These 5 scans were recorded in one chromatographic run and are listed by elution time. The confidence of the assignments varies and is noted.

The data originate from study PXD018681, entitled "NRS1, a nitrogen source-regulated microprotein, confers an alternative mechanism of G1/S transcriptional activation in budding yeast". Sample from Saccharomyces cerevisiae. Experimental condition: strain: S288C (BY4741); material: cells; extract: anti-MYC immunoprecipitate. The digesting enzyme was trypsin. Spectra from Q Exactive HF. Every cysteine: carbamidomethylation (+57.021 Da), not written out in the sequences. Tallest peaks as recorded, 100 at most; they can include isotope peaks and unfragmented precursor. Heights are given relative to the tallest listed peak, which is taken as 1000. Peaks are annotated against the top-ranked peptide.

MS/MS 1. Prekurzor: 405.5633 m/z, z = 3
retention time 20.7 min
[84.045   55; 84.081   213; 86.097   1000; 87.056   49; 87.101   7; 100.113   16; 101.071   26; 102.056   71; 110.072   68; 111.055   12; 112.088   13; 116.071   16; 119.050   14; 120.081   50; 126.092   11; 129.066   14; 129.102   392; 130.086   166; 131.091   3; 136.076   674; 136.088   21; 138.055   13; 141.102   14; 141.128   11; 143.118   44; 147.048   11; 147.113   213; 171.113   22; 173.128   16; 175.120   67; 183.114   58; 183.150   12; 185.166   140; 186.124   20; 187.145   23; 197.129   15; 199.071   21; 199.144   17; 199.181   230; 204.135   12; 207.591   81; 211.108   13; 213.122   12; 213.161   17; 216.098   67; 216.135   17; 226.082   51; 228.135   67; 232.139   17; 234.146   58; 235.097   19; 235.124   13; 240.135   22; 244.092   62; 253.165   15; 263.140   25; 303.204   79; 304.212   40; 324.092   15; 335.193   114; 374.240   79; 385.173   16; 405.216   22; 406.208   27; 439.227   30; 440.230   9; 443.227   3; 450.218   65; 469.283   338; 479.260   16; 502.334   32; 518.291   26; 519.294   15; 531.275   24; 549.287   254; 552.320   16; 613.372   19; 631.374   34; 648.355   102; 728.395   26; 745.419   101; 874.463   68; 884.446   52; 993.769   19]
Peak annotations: 86.097 = Imm-L/I; 129.102 = y1-H2O; 199.181 = a2; 84.081 = Imm-K-NH3; 147.113 = y1; 130.086 = y1-NH3; 745.419 = y7; 303.204 = y3; 374.240 = y4; 102.056 = Imm-E; 874.463 = y8; 228.135 = internal AGV; 84.045 = Imm-E-H2O; 87.056 = Imm-N; 631.374 = y6; 502.334 = y5; 728.395 = y7-NH3; 613.372 = y6-H2O; 87.101 = Imm-L/I M+1; 131.091 = y1-NH3 M+1; 443.227 = internal NEKA
Rank 1: LLNENEKAGVK (0.95)
Measured neutral mass: 1213.668 Da

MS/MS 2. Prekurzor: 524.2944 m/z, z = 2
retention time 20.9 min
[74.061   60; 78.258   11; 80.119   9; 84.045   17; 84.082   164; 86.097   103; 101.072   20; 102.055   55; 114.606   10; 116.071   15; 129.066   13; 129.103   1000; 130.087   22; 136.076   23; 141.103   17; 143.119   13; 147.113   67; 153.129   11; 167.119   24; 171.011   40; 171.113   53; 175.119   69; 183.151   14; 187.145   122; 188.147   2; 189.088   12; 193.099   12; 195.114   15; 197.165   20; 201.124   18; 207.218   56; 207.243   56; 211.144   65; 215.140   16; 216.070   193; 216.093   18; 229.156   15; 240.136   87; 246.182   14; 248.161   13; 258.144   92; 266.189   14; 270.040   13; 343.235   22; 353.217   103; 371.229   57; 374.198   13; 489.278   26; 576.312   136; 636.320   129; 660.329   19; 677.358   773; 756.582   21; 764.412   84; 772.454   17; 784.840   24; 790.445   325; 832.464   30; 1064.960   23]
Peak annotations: 677.358 = y6; 790.445 = y7; 84.082 = Imm-K-NH3; 576.312 = y5; 187.145 = internal IT-CO; 353.217 = b3-H2O; 86.097 = Imm-L/I; 258.144 = b2; 240.136 = b2-H2O; 175.119 = y1; 74.061 = Imm-T; 371.229 = b3; 102.055 = a1; 489.278 = y4; 343.235 = a3; 101.072 = Imm-Q; 660.329 = y6-NH3; 84.045 = Imm-Q-NH3; 215.140 = internal IT; 189.088 = internal TS; 188.147 = internal IT-CO M+1
Rank 1: [Acetyl]-SKITSSQVR (0.99)
Measured neutral mass: 1046.574 Da

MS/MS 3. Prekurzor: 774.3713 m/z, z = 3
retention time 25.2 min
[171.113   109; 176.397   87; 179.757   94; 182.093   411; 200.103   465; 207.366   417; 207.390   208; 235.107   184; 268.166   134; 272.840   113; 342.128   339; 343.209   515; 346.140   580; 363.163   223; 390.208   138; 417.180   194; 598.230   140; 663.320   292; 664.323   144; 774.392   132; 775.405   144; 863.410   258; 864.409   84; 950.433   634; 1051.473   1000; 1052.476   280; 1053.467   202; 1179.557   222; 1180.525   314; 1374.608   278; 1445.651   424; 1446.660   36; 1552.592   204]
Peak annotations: 1051.473 = y10; 950.433 = y9; 346.140 = b3-NH3; 200.103 = b2; 182.093 = b2-H2O; 663.320 = y6; 1052.476 = y10 M+1; 863.410 = y8; 363.163 = b3; 1179.557 = y11; 417.180 = b4-NH3; 235.107 = internal AY; 664.323 = y6 M+1; 390.208 = y4; 171.113 = internal AV; 864.409 = y8 M+1
Rank 1: QAYAVSEKAGHQTSAESWGTGR (0.90)
Measured neutral mass: 2320.092 Da

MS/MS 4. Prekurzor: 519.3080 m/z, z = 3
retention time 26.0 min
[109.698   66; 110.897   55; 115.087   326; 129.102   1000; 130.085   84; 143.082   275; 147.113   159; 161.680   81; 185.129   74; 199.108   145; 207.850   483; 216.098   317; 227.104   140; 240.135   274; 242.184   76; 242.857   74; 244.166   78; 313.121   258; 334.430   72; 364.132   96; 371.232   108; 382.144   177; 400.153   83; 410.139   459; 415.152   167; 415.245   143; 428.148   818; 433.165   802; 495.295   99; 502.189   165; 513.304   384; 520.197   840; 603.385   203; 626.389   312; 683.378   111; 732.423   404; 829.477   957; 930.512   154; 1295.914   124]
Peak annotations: 129.102 = y1-H2O; 829.477 = y7; 732.423 = y6; 513.304 = b5; 115.087 = a2; 626.389 = b6; 143.082 = b2; 603.385 = y5; 147.113 = y1; 415.245 = y7^2+; 683.378 = internal PESQLK; 371.232 = internal EKI; 495.295 = b5-H2O; 130.085 = y1-NH3
Rank 1: AAEKILTPESQLKK (0.99)
Measured neutral mass: 1554.902 Da

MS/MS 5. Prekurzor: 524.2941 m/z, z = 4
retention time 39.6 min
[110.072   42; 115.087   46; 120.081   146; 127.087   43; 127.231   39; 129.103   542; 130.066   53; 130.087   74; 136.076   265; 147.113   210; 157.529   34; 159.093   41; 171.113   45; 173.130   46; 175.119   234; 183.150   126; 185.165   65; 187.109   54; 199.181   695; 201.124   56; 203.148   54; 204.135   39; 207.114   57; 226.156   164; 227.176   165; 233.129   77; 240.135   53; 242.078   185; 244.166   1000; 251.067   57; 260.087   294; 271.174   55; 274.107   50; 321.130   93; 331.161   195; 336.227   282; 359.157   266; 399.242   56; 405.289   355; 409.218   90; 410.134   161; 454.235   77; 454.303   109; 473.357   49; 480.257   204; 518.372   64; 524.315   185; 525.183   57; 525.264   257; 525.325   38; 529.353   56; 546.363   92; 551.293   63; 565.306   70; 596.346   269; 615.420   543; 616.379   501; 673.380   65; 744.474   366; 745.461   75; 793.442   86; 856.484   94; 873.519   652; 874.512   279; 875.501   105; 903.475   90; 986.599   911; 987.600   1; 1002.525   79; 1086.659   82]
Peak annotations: 596.346 = y12^2+; 136.076 = Imm-Y; 175.119 = y1; 480.257 = y4; 120.081 = Imm-F; 903.475 = b9; 409.218 = y3; 1002.525 = b10; 551.293 = y5
Rank 1: AGRGFTLAEVKAAGLTAAYAR (0.70)
Measured neutral mass: 2093.147 Da